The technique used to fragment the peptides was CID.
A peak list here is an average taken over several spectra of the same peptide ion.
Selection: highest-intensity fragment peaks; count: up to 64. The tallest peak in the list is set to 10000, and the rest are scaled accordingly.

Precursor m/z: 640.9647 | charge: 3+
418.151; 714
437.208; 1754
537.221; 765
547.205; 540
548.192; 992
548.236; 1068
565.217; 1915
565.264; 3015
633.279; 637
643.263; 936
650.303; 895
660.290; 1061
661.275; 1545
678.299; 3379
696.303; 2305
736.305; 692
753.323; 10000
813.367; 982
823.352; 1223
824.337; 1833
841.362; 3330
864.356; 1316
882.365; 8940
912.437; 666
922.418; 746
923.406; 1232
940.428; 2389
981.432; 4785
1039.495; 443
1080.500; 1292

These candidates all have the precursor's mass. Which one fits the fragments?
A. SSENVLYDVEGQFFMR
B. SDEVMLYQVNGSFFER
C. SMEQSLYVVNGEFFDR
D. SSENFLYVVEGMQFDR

Choice D (SSENFLYVVEGMQFDR). Tally of matched b and y ions: 1 for A, 0 for B, 1 for C and 13 for D.

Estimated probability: 0.99
Peak annotations:
b4: 418.151
y3: 437.208
a5: 537.221
b5-H2O: 547.205
b5-NH3: 548.192
y4-NH3: 548.236
b5: 565.217
y4: 565.264
a6: 650.303
b6-H2O: 660.290
b6-NH3: 661.275
b6: 678.299
y5: 696.303
y6-NH3: 736.305
y6: 753.323
a7: 813.367
b7-H2O: 823.352
b7-NH3: 824.337
b7: 841.362
y7-H2O: 864.356
y7: 882.365
a8: 912.437
b8-H2O: 922.418
b8-NH3: 923.406
b8: 940.428
y8: 981.432
b9: 1039.495
y9: 1080.500